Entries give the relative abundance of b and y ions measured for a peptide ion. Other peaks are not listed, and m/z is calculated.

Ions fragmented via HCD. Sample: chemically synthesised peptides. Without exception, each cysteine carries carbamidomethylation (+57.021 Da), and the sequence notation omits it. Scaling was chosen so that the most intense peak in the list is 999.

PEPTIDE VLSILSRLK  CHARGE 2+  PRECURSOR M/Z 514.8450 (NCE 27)
816.530/999 y7
408.769/524 y7^2
213.160/457 b2
616.414/402 y5
465.311/355 y8^2
503.330/249 y4
300.192/160 b3
729.498/155 y6
929.614/52 y8
147.113/47 y1
413.276/42 b4
882.577/41 b8
769.493/37 b7
365.253/33 y6^2
416.298/29 y3
260.197/23 y2
526.360/17 b5
308.711/15 y5^2
385.250/9 b7^2
441.792/4 b8^2
613.392/2 b6

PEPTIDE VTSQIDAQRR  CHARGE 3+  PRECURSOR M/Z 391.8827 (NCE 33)
487.262/999 y8^2
537.786/954 y9^2
265.662/714 y4^2
175.119/339 y1
443.746/160 y7^2
379.717/155 y6^2
530.316/121 y4
201.123/111 b2
323.175/78 y5^2
645.343/78 y5
758.427/41 y6
331.220/22 y2
459.279/17 y3
886.485/10 y7
230.143/8 y3^2

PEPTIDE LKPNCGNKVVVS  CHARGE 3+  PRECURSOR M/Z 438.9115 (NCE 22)
555.808/999 b10^2
605.342/418 b11^2
106.050/325 y1
506.274/212 b9^2
242.186/145 b2
537.274/108 y10^2
205.118/100 y2
601.322/33 y11^2
456.740/20 b8^2
784.377/17 b7
1011.540/17 b9
645.393/16 y6
702.414/15 y7
912.472/12 b8
613.313/12 b5
307.160/11 b5^2

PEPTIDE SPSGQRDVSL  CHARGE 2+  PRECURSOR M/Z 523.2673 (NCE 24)
479.751/999 y9^2
219.134/900 y2
457.720/894 b9^2
861.442/814 y8
827.401/807 b8
414.204/541 b8^2
185.092/398 b2
774.410/370 y7
914.433/244 b9
431.225/240 y8^2
132.102/215 y1
728.332/116 b7
272.124/110 b3
589.330/109 y5
364.670/102 b7^2
717.389/94 y6
457.204/47 b5
613.305/44 b6
329.146/37 b4
318.202/31 y3
958.495/26 y9
433.229/10 y4